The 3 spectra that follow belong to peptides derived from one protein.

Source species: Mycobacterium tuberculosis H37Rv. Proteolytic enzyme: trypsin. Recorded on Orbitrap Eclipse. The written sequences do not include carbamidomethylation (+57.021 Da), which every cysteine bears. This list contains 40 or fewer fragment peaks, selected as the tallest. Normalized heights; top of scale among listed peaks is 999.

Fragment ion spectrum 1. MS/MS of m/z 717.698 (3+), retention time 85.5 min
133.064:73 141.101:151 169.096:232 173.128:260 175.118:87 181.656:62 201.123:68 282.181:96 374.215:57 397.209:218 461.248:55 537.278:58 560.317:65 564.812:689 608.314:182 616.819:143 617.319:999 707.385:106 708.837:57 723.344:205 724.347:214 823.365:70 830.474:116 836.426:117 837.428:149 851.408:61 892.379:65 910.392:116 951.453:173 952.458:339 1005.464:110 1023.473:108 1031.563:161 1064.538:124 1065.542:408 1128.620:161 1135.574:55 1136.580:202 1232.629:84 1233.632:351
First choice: SIPHSGEDSIPPNLFVSAQR
P(correct): 0.99
Alternatives: none in contention
Identified fragments:
133.064 73 unknown
141.101 151 unknown
169.096 232 unknown
173.128 260 a2
175.118 87 y1
181.656 62 unknown
201.123 68 b2
282.181 96 unknown
374.215 57 y3
397.209 218 unknown
461.248 55 y4
537.278 58 unknown
560.317 65 y5
564.812 689 y10++
608.314 182 unknown
616.819 143 unknown
617.319 999 unknown
707.385 106 y6
708.837 57 unknown
723.344 205 unknown
724.347 214 unknown
823.365 70 b8
830.474 116 unknown
836.426 117 unknown
837.428 149 unknown
851.408 61 unknown
892.379 65 b9-H2O
910.392 116 b9
951.453 173 unknown
952.458 339 unknown
1005.464 110 b10-H2O
1023.473 108 b10
1031.563 161 y9
1064.538 124 unknown
1065.542 408 unknown
1128.620 161 y10
1135.574 55 unknown
1136.580 202 unknown
1232.629 84 unknown
1233.632 351 unknown
Probable co-eluting peptide: TVPALDIDAYAQR/2 at m/z 716.88, with 537.28 [y4], 608.31 [y5], 723.34 [y6], 836.43 [y7], 951.45 [y8], 1064.54 [y9], 1135.57 [y10], 1232.63 [y11]

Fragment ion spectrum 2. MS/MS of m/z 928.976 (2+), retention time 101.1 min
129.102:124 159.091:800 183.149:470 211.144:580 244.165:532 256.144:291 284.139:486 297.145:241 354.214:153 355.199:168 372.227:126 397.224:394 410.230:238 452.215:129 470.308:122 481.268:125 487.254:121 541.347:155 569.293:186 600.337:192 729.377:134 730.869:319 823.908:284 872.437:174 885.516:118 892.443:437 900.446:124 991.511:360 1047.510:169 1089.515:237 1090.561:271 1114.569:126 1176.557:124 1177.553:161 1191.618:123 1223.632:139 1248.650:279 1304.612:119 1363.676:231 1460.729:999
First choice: LPWPDGTVVYELDQPK
P(correct): 0.99
Alternatives: none in contention
Identified fragments:
129.102 124 y1-H2O
159.091 800 immonium W
183.149 470 a2
211.144 580 b2
244.165 532 y2
256.144 291 int. PW-CO
284.139 486 int. PW
297.145 241 unknown
354.214 153 y3-H2O
355.199 168 y3-NH3
372.227 126 y3
397.224 394 b3
410.230 238 unknown
452.215 129 unknown
470.308 122 unknown
481.268 125 unknown
487.254 121 y4
541.347 155 unknown
569.293 186 int. PDGTVV
600.337 192 y5
729.377 134 y6
730.869 319 y13++
823.908 284 y14++
872.437 174 y15++
885.516 118 unknown
892.443 437 y7
900.446 124 unknown
991.511 360 y8
1047.510 169 unknown
1089.515 237 unknown
1090.561 271 unknown
1114.569 126 unknown
1176.557 124 unknown
1177.553 161 unknown
1191.618 123 y10
1223.632 139 unknown
1248.650 279 y11
1304.612 119 unknown
1363.676 231 y12
1460.729 999 y13

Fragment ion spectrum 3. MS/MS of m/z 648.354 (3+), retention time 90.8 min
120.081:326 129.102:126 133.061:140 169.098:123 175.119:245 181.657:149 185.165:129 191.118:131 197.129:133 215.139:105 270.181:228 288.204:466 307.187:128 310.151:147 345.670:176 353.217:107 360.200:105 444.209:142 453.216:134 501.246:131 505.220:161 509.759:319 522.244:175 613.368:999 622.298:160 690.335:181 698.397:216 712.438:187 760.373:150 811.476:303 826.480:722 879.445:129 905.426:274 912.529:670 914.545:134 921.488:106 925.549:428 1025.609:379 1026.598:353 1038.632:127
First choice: QHGAQPASQLVNVPIDLR
P(correct): 0.99
Alternatives: none in contention
Identified fragments:
120.081 326 unknown
129.102 126 unknown
133.061 140 unknown
169.098 123 int. PA
175.119 245 y1
181.657 149 unknown
185.165 129 unknown
191.118 131 unknown
197.129 133 int. VP
215.139 105 unknown
270.181 228 unknown
288.204 466 y2
307.187 128 y5++
310.151 147 b6++
345.670 176 b7++
353.217 107 unknown
360.200 105 unknown
444.209 142 b9-H2O++
453.216 134 b9++
501.246 131 b10-NH3++
505.220 161 b5-NH3
509.759 319 b10++
522.244 175 b5
613.368 999 y5
622.298 160 unknown
690.335 181 b7
698.397 216 unknown
712.438 187 y6
760.373 150 unknown
811.476 303 unknown
826.480 722 y7
879.445 129 unknown
905.426 274 b9
912.529 670 unknown
914.545 134 unknown
921.488 106 unknown
925.549 428 y8
1025.609 379 unknown
1026.598 353 unknown
1038.632 127 y9

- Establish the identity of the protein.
  Putative S-adenosyl-L-methionine-dependent methyltransferase Rv3767c (Rv3767c, P9WFH5).

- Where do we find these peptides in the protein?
  LPWPDGTVVYELDQPK (120-135), QHGAQPASQLVNVPIDLR (146-163), SIPHSGEDSIPPNLFVSAQR (292-311).

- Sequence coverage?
  A total of 54 of 314 residues (17%).